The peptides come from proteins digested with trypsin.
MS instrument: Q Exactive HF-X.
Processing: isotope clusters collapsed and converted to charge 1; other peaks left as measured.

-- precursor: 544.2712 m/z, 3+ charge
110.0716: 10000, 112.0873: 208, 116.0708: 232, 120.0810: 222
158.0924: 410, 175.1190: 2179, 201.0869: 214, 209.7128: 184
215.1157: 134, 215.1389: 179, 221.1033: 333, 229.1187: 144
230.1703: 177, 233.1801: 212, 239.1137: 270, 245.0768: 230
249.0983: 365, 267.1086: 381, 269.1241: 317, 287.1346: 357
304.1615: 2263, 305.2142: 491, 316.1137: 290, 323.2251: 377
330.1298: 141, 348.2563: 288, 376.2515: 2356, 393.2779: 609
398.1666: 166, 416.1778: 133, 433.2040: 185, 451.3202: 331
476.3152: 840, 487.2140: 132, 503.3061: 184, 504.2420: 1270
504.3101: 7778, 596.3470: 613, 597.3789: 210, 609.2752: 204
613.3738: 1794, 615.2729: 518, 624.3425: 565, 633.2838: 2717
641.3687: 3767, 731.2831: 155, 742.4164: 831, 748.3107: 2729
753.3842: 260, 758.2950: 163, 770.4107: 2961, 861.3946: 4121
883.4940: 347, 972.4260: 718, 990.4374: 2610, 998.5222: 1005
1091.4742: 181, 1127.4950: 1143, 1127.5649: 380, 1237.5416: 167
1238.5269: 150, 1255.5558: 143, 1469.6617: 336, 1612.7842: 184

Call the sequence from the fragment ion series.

For the precursor at m/z 544.2712 in charge state 3+, the neutral mass is 1629.792 Da.

Reading the y ions from the C-terminus, with water plus a proton (19.018) as the start:
y1 175.1190: +156.1012 = R
y2 304.1615: +129.0425 = E
y3 433.2040: +129.0425 = E
y4 504.2420: +71.0380 = A
y5 633.2838: +129.0418 = E
y6 748.3107: +115.0269 = D
y7 861.3946: +113.0839 = L/I
y8 990.4374: +129.0428 = E
y9 1127.4950: +137.0576 = H
y10 1255.5558: +128.0608 = Q
Remainder from the last y ion to MH+: 375.24 = A with the terminal +304.21

b series read N-terminus first; origin at a proton (1.007):
b1 376.2515: +375.2442 = A with the terminal +304.21
b2 504.3101: +128.0586 = Q
b3 641.3687: +137.0586 = H
b4 770.4107: +129.0420 = E
b5 883.4940: +113.0833 = L/I
b6 998.5222: +115.0282 = D
b7 1127.5649: +129.0427 = E

The spectrum is assigned to (tmtpro)-AQHELDEAEER, calculated mass 1629.792 Da. The ladders do not distinguish L from I.

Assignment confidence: secure, 99%
Assigned peaks:
immonium H	110.0716
immonium R-NH3	112.0873
y1-NH3	158.0924
y1	175.1190
internal EA	201.0869
internal LD	229.1187
internal HE-CO	239.1137
internal DE	245.0768
internal HE-H2O	249.0983
internal HE	267.1086
y2-NH3	287.1346
y2	304.1615
cleaved tag	305.2142
internal DEA	316.1137
internal EAE	330.1298
a1	348.2563
b1	376.2515
y3-NH3	416.1778
y3	433.2040
a2	476.3152
y4-NH3	487.2140
y4	504.2420
b2	504.3101
a3	613.3738
y5-H2O	615.2729
b3-NH3	624.3425
y5	633.2838
b3	641.3687
y6-NH3	731.2831
a4	742.4164
y6	748.3107
b4-NH3	753.3842
b4	770.4107
y7	861.3946
b5	883.4940
y8-H2O	972.4260
y8	990.4374
b6	998.5222
y9	1127.4950
b7	1127.5649
y10-H2O	1237.5416
y10-NH3	1238.5269
y10	1255.5558